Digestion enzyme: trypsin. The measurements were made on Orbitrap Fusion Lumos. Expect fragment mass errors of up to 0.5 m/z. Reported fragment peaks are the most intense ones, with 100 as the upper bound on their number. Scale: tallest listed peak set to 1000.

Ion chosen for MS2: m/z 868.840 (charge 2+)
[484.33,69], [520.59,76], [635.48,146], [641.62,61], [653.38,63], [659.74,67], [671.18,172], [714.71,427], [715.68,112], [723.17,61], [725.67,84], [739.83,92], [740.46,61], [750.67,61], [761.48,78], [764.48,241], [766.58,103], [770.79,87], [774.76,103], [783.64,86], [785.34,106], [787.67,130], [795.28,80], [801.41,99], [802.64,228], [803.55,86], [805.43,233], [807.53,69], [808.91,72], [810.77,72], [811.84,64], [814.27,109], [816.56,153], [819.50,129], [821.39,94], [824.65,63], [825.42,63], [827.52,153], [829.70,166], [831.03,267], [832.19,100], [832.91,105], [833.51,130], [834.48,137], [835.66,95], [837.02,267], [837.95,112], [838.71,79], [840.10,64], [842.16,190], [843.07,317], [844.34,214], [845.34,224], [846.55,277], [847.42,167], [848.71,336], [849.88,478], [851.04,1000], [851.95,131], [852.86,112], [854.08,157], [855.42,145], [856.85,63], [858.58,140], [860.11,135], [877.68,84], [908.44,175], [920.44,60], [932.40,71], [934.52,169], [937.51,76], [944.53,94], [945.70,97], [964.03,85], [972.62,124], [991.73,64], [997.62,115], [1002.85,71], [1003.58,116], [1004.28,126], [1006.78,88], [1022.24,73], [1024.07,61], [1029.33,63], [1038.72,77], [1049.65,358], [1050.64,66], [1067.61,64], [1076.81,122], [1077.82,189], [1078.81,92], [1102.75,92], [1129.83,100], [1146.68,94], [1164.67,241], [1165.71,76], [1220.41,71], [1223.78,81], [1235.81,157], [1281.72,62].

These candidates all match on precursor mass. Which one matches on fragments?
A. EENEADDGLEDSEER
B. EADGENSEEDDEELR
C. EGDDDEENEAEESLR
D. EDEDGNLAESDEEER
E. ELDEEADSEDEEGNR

Option A.

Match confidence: confident, 99%
Peaks accounted for: 635.48 = y5+, 764.48 = y6+, 877.68 = y7+, 934.52 = y8+, 1049.65 = y9+, 1164.67 = y10+, 1235.81 = y11+, 484.33 = b4-H2O+, 860.11 = parent-H2O++, 1050.64 = y9+ iso1, 1165.71 = y10+ iso1